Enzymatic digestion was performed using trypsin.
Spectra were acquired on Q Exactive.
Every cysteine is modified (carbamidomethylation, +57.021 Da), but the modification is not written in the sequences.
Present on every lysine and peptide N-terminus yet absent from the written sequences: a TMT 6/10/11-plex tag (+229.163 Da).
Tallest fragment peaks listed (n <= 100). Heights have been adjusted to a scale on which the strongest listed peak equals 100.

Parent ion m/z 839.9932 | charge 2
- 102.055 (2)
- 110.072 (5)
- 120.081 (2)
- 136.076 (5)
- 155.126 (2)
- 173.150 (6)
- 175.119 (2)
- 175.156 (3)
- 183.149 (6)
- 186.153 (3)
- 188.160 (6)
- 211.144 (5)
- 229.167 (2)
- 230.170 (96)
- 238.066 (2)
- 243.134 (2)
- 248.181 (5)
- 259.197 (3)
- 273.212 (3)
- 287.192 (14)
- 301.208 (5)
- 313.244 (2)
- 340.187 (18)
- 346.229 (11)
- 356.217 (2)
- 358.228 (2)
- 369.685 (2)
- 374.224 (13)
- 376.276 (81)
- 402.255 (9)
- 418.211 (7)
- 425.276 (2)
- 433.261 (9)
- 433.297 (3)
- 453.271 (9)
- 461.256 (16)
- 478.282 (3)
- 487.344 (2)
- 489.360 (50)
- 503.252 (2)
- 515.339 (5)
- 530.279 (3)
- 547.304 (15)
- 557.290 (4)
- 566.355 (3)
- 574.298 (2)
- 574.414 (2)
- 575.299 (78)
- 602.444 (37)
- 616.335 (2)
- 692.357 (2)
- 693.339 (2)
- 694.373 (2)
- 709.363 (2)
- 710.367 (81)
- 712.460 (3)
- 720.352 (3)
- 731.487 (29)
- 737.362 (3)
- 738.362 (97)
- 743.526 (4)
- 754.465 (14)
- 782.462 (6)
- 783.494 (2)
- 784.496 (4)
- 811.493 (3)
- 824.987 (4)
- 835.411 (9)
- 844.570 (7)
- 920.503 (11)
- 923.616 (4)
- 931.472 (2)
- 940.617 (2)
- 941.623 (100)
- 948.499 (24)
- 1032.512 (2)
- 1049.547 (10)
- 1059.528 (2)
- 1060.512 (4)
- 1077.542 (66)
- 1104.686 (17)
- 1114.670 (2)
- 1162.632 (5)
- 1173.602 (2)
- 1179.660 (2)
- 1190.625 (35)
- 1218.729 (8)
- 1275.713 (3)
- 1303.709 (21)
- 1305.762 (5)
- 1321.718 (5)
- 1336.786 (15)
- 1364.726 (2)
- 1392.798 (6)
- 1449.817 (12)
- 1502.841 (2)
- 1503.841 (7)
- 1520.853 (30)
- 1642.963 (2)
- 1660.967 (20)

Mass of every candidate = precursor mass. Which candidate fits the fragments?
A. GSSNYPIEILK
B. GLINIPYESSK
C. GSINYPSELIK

(A)

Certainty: high
Fragment assignments: 102.055 E immonium; 136.076 Y immonium; 183.149 PI-CO internal; 211.144 PI internal; 230.170 cleaved tag; 243.134 IE internal; 259.197 a1; 287.192 b1; 340.187 PIE internal; 346.229 a2; 356.217 b2-H2O; 374.224 b2; 376.276 y1; 433.261 a3; 453.271 PIEI internal; 461.256 b3; 489.360 y2; 503.252 YPIE internal; 547.304 a4; 557.290 b4-H2O; 566.355 PIEIL internal; 575.299 b4; 602.444 y3; 710.367 a5; 720.352 b5-H2O; 731.487 y4; 738.362 b5; 835.411 b6; 844.570 y5; 920.503 a7; 923.616 y6-H2O; 931.472 b7-NH3; 941.623 y6; 948.499 b7; 1049.547 a8; 1059.528 b8-H2O; 1060.512 b8-NH3; 1077.542 b8; 1104.686 y7; 1162.632 a9; 1173.602 b9-NH3; 1190.625 b9; 1218.729 y8; 1275.713 a10; 1303.709 b10; 1305.762 y9; 1392.798 y10